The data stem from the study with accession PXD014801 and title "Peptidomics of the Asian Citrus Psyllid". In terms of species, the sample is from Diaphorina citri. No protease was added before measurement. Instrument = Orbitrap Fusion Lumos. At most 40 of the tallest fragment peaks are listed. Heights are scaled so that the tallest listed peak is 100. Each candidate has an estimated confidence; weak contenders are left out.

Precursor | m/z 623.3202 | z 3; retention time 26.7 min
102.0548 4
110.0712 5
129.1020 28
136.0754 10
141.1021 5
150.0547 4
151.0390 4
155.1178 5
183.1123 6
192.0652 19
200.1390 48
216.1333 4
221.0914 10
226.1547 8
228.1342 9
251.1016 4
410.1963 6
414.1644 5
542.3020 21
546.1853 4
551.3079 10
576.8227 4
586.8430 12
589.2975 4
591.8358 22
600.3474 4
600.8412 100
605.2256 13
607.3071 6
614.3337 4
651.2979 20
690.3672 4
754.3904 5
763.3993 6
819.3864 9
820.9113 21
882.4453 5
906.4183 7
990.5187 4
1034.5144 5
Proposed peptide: NIDYSKIKSPAPKYED
Certainty: probable
Modifications: none | Molecular formula: C84H130N20O28 | Matched intensity: 31% | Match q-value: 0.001 | Protein match: Putative mitochondrial NADH dehydrogenase (Ubiquinone) 1 alpha subcomplex (Q0PXZ1) | Organism: Diaphorina citri | Precursor neutral mass: 1866.939 Da
Explained peaks:
mz,ion
102.0548,imm(E)
136.0754,imm(Y)
200.1390,a2
228.1342,b2
410.1963,y7^2
651.2979,y5
754.3904,y13-18^2
763.3993,y13^2
819.3864,y7
820.9113,y14^2
906.4183,y8
1034.5144,y9